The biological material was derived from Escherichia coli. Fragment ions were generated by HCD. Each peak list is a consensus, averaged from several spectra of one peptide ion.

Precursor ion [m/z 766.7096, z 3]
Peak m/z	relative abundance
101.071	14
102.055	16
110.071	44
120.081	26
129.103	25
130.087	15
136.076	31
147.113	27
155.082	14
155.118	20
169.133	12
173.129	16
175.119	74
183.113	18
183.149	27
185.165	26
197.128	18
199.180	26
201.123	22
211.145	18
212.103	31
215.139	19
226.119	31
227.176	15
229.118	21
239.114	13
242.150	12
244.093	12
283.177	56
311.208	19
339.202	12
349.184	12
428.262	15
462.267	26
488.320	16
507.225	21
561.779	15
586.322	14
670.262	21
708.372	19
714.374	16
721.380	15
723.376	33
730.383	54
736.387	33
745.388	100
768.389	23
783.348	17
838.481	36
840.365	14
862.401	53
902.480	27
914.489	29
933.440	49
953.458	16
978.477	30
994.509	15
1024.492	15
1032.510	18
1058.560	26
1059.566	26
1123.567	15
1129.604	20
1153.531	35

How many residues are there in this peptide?
Peptide length = 22 residues.

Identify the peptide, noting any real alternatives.
GSQEMHIGIAEIVAGNNDLSSR [confident]

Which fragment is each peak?
101.071 (imm(Q)) | 102.055 (imm(E)) | 110.071 (imm(H)) | 175.119 (y1) | 242.150 (GIA internal) | 349.184 (y3) | 462.267 (y4) | 670.262 (b6) | 783.348 (b7) | 840.365 (b8) | 862.401 (y8) | 933.440 (y9) | 953.458 (b9) | 1024.492 (b10) | 1032.510 (y10) | 1153.531 (b11)

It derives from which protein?
Methyl-accepting chemotaxis protein IV (tap, P07018), residues 269 to 290.

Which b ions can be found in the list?
b6, b7, b8, b9, b10 and b11.

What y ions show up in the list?
y1, y3, y4, y8, y9 and y10.